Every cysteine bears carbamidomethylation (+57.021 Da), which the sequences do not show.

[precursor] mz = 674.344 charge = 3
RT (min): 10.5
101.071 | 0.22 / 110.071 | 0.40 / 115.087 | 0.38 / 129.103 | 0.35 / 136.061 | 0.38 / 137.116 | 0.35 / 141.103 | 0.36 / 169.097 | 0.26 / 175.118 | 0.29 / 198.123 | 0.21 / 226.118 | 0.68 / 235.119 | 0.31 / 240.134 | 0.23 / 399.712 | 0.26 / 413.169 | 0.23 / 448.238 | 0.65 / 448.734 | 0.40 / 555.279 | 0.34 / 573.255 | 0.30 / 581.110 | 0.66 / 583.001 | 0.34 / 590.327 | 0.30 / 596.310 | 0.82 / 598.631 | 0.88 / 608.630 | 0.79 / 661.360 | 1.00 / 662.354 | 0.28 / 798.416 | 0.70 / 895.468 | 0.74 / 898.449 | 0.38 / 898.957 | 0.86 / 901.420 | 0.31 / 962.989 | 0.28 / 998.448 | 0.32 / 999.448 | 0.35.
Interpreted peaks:
101.071 Q immonium
110.071 H immonium
175.118 y1
198.123 a2
226.118 b2
399.712 y7++
448.238 y8++
590.327 y5
661.360 y6
798.416 y7
895.468 y8
898.449 y16++
998.448 b9
999.448 b9 M+1
Proposed peptide: PQTSDRPTDKPHASLSQR - strong, 90%
Modified residues: none
Formula: C83H137N29O30
Calculated monoisotopic mass: 2020.0086 Da
Intensity explained: 42%
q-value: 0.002
From protein: Histone-lysine N-methyltransferase, H3 lysine-36 specific (NSD1, Q96L73)
Position in protein: 2400-2417
Taxon: Homo sapiens

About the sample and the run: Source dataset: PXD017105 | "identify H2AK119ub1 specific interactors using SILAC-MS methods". Species: Homo sapiens. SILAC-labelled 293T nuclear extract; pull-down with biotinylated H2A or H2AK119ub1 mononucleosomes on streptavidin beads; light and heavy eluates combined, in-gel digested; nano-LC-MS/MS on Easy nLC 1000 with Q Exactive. Recorded for this sample: strain: HEK293T; material: nuclear extract pull-down; extract: mononucleosome pull-down, in-gel digest; bait: H2AK119ub1 mononucleosome and unmodified H2A mononucleosome mixed. Protease for the digest: trypsin. The mass spectrometer used was Q Exactive, with HCD as the fragmentation method.